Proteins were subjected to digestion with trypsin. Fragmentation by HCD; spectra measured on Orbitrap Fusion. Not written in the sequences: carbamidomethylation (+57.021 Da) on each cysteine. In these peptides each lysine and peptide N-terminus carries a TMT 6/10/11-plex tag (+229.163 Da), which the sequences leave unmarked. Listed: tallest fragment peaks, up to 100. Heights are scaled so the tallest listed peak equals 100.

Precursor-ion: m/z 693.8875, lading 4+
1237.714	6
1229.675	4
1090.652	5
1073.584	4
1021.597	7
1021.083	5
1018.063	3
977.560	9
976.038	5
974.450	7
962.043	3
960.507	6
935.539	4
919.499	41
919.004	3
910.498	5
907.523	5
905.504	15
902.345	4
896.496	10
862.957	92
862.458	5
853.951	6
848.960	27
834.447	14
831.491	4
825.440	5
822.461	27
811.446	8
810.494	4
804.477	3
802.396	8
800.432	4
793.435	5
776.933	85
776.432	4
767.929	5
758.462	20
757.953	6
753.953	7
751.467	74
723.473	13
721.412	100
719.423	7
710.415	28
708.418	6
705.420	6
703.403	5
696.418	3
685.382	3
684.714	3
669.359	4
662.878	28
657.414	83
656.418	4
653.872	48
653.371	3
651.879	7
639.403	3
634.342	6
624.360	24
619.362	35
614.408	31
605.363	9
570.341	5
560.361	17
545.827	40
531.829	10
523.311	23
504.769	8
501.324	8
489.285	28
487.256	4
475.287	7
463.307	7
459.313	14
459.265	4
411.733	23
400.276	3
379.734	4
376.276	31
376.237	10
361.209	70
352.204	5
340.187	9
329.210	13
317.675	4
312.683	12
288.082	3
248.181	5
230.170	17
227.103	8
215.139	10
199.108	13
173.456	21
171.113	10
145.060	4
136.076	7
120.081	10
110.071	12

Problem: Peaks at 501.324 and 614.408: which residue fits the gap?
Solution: gap=113.084; residue=leucine or isoleucine (L/I); residue mass=113.084

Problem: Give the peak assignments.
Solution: 721.412 is y4; 862.957 is b14++; 776.933 is b12++; 657.414 is y4-CH4SO; 751.467 is b5; 361.209 is y4++; 653.872 is b10-H2O++; 919.499 is b15++; 545.827 is b8++; 619.362 is b9++; 614.408 is b4; 376.276 is y1; 710.415 is b11-H2O++; 489.285 is b7++; 662.878 is b10++; 822.461 is y5; 624.360 is y3; 411.733 is y5++; 523.311 is y2; 758.462 is y5-CH4SO; 560.361 is y3-CH4SO; 230.170 is cleaved tag; 459.313 is y2-CH4SO; 834.447 is b13++; 723.473 is a5; 329.210 is y4-CH4SO++; 199.108 is internal-TP; 110.071 is immonium H; 312.683 is y3++; 215.139 is internal-IT; 120.081 is immonium F; 376.237 is b5++; 171.113 is internal-GL; 340.187 is internal-PEL; 977.560 is b7; 501.324 is b3; 227.103 is internal-PE; 719.423 is b11++; 853.951 is b14-H2O++; 1237.714 is b9; 703.403 is y4-H2O; 352.204 is y4-H2O++; 910.498 is b15-H2O++; 976.038 is b16++; 1090.652 is b8; 825.440 is b13-H2O++; 767.929 is b12-H2O++; 935.539 is y6; 487.256 is internal-PELF; 379.734 is y5-CH4SO++; 400.276 is b2; 288.082 is internal-DN[+0.9840]G

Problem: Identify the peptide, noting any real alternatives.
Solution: GITLHPELFSIDN[+0.9840]GLLTPTM[+15.9949]K
P(correct): 0.98

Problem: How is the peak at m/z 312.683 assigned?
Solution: Peak at m/z 312.683, assigned y3++: the last 3 residues (TMK), charge 2+.